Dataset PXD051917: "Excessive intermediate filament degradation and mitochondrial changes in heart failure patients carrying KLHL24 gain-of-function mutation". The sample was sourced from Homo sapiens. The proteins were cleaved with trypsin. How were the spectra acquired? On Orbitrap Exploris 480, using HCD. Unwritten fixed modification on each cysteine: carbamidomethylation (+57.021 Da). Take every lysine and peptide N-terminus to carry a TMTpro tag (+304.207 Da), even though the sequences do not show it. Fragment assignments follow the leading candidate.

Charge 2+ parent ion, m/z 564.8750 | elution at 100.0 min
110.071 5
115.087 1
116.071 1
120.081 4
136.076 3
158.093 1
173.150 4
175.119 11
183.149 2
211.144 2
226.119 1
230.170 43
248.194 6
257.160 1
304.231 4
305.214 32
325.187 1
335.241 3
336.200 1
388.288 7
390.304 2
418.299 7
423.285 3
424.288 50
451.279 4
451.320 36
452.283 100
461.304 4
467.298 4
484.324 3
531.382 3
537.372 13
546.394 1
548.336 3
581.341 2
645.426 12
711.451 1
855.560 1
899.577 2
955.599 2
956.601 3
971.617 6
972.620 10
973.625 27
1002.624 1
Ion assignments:
175.119: y(1) +R
484.324: y(4) +PLV
711.451: y(6) +LN
418.299: b(1) +L
531.382: b(2) +L
645.426: b(3) +N
855.560: b(5) +PL
158.093: y(1)-NH3
257.160: y(2)-NH3
467.298: y(4)-NH3
581.341: y(5)-NH3
390.304: a(1)
305.214: intact tag
Best hit: LLNPLVR (prob. 90%)
Modified residues: only the fixed ones
Precursor error: +0.3 ppm
Bond coverage: 5 of 6
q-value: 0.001
Species: Homo sapiens
Observed mass: 1127.735 Da
Order taken from the database: P4-L5